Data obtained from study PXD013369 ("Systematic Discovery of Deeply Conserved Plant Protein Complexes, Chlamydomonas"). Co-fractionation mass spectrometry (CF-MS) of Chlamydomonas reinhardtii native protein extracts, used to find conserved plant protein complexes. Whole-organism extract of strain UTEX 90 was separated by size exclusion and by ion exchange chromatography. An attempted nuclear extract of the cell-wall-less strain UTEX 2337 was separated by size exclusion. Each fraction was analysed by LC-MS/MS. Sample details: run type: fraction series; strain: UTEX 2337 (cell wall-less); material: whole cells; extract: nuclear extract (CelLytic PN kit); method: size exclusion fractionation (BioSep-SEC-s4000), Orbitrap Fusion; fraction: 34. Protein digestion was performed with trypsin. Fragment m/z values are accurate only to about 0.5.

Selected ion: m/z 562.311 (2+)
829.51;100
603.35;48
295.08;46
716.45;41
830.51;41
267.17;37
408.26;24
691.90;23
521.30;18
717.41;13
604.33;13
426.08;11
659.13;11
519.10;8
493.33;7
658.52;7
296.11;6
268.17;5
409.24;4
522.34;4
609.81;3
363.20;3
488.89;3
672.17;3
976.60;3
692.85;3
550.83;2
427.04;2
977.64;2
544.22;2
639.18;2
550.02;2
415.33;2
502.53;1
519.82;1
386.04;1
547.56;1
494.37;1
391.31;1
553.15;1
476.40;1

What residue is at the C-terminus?
Lysine [K].

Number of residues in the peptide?
A total of 9 residues.

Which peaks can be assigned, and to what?
- 391.31: y3 +MLK
- 603.35: y5 +PD
- 716.45: y6 +I
- 829.51: y7 +I
- 976.60: y8 +F
- 488.89: y8++
- 295.08: b2 +FF
- 408.26: b3 +I
- 521.30: b4 +I
- 267.17: a2
- 493.33: a4
- 409.24: b3 isotope
- 522.34: b4 isotope
- 604.33: y5 isotope
- 717.41: y6 isotope
- 830.51: y7 isotope

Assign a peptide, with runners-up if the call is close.
FFIIPDMLK
Confidence in the match: 0.99

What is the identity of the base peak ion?
The peak at m/z 829.51 is the ion y7, which here means the last 7 residues (IIPDMLK), charge 1+.

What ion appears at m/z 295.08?
The peak at m/z 295.08 is b2: the first 2 residues (FF), charge 1+.